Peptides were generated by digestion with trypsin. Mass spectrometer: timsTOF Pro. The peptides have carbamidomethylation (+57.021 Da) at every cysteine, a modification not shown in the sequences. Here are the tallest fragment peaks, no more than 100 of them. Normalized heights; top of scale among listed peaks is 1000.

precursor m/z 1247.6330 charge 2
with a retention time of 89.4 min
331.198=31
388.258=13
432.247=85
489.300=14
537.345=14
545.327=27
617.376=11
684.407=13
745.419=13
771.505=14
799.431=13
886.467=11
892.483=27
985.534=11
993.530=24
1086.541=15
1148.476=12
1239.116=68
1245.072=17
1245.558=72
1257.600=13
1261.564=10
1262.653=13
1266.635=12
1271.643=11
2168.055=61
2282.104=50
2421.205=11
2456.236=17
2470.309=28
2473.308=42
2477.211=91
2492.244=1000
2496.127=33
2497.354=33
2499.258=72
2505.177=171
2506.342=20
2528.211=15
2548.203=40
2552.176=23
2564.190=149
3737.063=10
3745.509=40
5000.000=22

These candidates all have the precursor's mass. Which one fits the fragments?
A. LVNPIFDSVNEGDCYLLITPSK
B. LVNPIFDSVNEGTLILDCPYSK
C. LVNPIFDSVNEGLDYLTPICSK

Candidate A, LVNPIFDSVNEGDCYLLITPSK. In terms of matched b and y ions, the counts are 12 for A, 8 for B and 8 for C.

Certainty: very strong
Assignments: y3 at 331.198, y4 at 432.247, b5 at 537.345, y5 at 545.327, b6 at 684.407, y7 at 771.505, b7 at 799.431, b8 at 886.467, b9 at 985.534, parent-NH3(2+) at 1239.116, y11 at 1266.635, y19 at 2168.055, y20 at 2282.104